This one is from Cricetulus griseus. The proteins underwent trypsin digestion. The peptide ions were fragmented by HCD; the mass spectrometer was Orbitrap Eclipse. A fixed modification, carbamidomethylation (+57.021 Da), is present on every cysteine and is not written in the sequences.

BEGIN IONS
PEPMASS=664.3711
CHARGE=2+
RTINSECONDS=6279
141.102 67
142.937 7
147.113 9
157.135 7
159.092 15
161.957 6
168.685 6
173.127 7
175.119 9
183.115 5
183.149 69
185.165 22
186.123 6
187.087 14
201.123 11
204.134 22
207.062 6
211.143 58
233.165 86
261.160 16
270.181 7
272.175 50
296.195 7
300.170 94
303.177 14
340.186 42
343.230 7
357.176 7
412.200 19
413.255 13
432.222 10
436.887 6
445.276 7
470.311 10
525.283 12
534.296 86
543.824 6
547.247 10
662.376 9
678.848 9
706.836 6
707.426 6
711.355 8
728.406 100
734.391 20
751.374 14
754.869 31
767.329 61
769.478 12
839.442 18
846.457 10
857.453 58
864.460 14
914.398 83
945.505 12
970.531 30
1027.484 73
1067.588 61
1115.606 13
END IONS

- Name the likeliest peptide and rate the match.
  {"FIPLEPWQIGK": "secure"}

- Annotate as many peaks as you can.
  147.113 [y1+], 159.092 [Imm-W], 186.123 [y2-H2O+], 204.134 [y2+], 233.165 [a2+], 261.160 [b2+], 340.186 [internal-PLE], 412.200 [internal-PWQ], 445.276 [y4+], 525.283 [internal-PWQI], 534.296 [y9++], 728.406 [y6+], 751.374 [internal-PLEPWQ], 839.442 [y7-H2O+], 857.453 [y7+], 970.531 [y8+], 1067.588 [y9+]
Apparently also in the isolation window: LWLFGYDEQR (2+), giving 175.119 [y1+], 300.170 [b2+], 303.177 [y2+], 413.255 [b3+], 432.222 [y3+], 547.247 [y4+], 767.329 [y6+], 914.398 [y7+], 1027.484 [y8+]